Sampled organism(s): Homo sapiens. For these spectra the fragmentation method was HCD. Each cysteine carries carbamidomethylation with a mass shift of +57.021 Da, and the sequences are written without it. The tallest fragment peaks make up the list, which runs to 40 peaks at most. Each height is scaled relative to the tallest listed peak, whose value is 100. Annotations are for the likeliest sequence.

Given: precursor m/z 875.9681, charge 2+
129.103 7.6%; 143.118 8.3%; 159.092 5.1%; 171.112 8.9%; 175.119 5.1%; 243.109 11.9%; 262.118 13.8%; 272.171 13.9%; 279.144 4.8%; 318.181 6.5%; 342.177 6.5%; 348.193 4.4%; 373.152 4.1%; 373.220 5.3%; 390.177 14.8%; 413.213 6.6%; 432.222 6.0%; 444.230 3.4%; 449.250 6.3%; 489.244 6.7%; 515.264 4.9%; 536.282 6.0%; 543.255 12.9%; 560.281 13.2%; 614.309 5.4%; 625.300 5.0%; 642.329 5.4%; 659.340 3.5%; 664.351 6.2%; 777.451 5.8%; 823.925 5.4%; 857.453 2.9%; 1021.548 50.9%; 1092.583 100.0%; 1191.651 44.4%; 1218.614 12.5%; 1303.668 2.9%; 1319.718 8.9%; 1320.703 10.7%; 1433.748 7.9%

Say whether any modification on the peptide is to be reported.
No reportable modification.

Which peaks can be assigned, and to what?
175.119,y1+
272.171,y2+
373.220,y3+
536.282,y4+
664.351,y5+
1021.548,y8+
1092.583,y9+
1191.651,y10+
1319.718,y11+
1433.748,y12+
171.112,b2+
318.181,b3+
432.222,b4+
560.281,b5+
659.340,b6+
857.453,y7-NH3+
543.255,b5-NH3+
642.329,b6-NH3+
143.118,a2+
243.109,internal-NQ
262.118,internal-FN
342.177,internal-NQV
390.177,internal-FNQ
413.213,internal-NQVA
489.244,internal-VFNQ

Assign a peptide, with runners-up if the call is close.
AVFNQVAFPLQYTPR
P(correct): 0.99
Lower-ranked matches: nothing close